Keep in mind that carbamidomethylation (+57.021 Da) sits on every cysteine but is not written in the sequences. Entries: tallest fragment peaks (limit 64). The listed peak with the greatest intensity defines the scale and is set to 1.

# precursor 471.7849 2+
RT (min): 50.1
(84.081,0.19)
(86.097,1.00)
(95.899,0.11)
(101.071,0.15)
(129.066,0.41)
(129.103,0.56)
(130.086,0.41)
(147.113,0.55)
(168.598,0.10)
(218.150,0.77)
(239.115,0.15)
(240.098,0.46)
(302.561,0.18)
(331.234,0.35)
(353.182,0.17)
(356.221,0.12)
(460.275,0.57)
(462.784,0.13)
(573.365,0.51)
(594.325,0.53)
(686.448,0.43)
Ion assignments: imm K-NH3 84.08, imm L/I 86.10, a1 101.07, y1-H2O 129.10, y1-NH3 130.09, y1 147.11, y2 218.15, b2-H2O 239.12, b2-NH3 240.10, y3 331.23, b3-NH3 353.18, internal-LIE 356.22, y4 460.28, parent-H2O++ 462.78, y5 573.37, b5-H2O 594.33, y6 686.45
Best hit: QQLIEIAK, probability 99%
Mods: none
Formula: C42H75N11O13
Calculated mass: 941.5546 Da
Precursor mass error: +0.7 ppm
Share of listed intensity explained: 90%
Precursor neutral mass: 941.555 Da
Stretches of unproven order: none

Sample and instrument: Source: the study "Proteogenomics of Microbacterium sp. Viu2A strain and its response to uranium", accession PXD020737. The sample was taken from Microbacterium sp. Enzyme: trypsin. Data were collected on Q Exactive HF.